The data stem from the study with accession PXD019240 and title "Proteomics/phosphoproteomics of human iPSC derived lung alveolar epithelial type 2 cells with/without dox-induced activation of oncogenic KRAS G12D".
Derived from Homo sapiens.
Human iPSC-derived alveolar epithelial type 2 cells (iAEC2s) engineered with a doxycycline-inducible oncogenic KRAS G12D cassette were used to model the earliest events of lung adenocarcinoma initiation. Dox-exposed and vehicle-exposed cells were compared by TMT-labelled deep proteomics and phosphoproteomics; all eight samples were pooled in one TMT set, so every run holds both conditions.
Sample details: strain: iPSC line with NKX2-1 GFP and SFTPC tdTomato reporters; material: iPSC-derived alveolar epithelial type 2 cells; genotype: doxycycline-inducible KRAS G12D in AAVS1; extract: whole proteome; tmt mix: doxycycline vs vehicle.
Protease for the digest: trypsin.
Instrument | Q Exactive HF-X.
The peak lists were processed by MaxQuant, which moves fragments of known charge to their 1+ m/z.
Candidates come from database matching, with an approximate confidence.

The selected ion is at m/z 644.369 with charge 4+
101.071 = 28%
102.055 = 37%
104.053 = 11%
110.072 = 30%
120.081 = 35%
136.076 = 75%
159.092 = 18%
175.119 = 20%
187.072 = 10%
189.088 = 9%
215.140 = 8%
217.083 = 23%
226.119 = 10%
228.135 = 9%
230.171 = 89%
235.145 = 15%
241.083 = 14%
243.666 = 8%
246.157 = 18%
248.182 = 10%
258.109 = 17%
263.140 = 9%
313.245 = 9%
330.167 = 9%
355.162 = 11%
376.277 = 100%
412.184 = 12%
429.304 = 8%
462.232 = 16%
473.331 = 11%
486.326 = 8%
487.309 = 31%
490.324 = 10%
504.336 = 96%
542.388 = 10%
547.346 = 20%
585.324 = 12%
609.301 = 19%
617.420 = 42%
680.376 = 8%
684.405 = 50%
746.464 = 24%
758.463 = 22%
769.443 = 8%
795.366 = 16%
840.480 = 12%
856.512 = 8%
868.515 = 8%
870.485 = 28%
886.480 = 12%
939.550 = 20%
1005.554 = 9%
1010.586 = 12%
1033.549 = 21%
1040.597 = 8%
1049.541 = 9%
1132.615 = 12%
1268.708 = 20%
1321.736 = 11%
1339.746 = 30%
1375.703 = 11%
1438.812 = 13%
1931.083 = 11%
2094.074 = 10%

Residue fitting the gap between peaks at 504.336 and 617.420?
Measured gap 113.084 versus residue mass 113.084: a match to leucine or isoleucine (L/I).

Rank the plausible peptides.
SELAK[+229.1629]GPQEVAVYVQELQK[+229.1629], very high

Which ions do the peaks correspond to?
- Q immonium, 101.071
- E immonium, 102.055
- Y immonium, 136.076
- a2+, 189.088
- b2+, 217.083
- int PQ, 226.119
- int VQ, 228.135
- intact tag, 230.171
- int VY-CO, 235.145
- int QE, 258.109
- int VY, 263.140
- b3+, 330.167
- int PQE, 355.162
- y1+, 376.277
- int GPQE, 412.184
- int AK[+229.1629], 429.304
- y2-H2O+, 486.326
- y2-NH3+, 487.309
- y2+, 504.336
- int LAK[+229.1629], 542.388
- b9++, 585.324
- y3+, 617.420
- y4+, 746.464
- b5+, 758.463
- y5-H2O+, 856.512
- b8+, 1040.597
- b10+, 1268.708
- b11-H2O+, 1321.736
- b11+, 1339.746
- b12+, 1438.812

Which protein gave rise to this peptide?
Early endosome antigen 1 (EEA1, Q15075), residues 274 to 292.

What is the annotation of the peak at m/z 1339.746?
The peak at m/z 1339.746 comes from b11+, that is, the first 11 residues (SELAKGPQEVA), charge 1+.

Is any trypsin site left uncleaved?
1 skipped, after K5.